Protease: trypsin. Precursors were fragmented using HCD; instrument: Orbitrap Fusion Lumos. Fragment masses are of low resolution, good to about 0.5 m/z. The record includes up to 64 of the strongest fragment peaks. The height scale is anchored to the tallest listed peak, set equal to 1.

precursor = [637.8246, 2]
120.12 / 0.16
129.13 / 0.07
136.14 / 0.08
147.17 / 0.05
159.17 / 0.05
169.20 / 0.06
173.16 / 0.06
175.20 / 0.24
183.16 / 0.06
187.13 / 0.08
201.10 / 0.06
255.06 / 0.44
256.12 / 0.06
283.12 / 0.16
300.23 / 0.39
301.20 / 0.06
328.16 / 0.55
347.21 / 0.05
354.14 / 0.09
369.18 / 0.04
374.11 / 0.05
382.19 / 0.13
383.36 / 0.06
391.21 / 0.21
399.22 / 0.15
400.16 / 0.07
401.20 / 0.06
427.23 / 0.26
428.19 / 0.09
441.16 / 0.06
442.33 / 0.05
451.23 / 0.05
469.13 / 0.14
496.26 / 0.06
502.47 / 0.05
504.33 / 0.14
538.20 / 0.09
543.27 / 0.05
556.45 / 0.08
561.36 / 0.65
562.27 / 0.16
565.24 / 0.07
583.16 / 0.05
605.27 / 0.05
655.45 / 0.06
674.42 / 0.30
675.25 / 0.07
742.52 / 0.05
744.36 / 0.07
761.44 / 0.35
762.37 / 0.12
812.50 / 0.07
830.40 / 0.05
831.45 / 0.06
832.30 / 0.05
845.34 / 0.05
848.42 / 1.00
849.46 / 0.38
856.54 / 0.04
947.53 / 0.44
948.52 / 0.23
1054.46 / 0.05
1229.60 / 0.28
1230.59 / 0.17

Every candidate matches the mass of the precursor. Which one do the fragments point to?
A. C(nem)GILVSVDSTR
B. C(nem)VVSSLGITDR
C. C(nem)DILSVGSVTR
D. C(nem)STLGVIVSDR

B fits best. The number of matched b and y ions is 3 for A, 10 for B, 1 for C and 1 for D.

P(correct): 0.99
Fragment matches:
y8+	848.42
y5+	561.36
b2+	328.16
y9+	947.53
a2+	300.23
y8+ isotope	849.46
y7+	761.44
y6+	674.42
b3+	427.23
y1+	175.20
y9+ isotope	948.52
y3+	391.21
y5+ isotope	562.27
a3+	399.22
y4+	504.33
y7+ isotope	762.37
b3+ isotope	428.19
y7-NH3+	744.36
y6+ isotope	675.25
y8-NH3+	831.45
b4-H2O+	496.26
a1+	201.10
y8-H2O+	830.40
y3-NH3+	374.11
y5-H2O+	543.27
a8+	856.54